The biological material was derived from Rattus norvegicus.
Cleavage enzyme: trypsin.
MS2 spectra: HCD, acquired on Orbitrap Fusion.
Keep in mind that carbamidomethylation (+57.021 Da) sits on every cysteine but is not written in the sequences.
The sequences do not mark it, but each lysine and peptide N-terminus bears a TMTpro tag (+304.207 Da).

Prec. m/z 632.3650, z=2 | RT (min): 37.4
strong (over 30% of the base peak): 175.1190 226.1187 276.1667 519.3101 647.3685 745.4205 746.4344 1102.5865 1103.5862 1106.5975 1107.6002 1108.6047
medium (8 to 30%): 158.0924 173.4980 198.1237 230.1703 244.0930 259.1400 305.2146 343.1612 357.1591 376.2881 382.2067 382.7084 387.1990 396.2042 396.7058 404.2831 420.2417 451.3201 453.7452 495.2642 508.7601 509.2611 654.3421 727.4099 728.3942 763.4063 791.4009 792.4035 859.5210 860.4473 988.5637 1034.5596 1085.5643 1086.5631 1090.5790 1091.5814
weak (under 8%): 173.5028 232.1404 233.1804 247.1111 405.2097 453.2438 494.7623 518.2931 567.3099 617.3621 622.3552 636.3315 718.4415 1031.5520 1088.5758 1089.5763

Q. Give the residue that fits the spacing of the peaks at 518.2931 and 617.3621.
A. For a gap of 99.0690, the match is valine (V), with residue mass 99.0684.

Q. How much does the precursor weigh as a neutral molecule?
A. It comes to 1262.715 Da, via (m/z − 1.00728) × 2.

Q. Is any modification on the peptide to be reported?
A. No, nothing to report.

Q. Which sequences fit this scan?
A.
* VDQVLETR (very strong, 99%)

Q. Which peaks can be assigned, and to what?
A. {"y1": 175.1190, "y2": 276.1667, "y3": 405.2097, "y4": 518.2931, "y5": 617.3621, "y6": 745.4205, "y7": 860.4473, "b1": 404.2831, "b2": 519.3101, "b3": 647.3685, "b4": 746.4344, "b5": 859.5210, "b6": 988.5637, "y1-NH3": 158.0924, "y2-NH3": 259.1400, "y3-H2O": 387.1990, "y6-H2O": 727.4099, "y6-NH3": 728.3942, "a1": 376.2881, "a4": 718.4415, "int. DQ": 244.0930, "int. DQV": 343.1612, "whole tag": 305.2146}

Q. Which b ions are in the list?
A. b1, b2, b3, b4, b5 and b6.

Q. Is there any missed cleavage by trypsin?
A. No, none.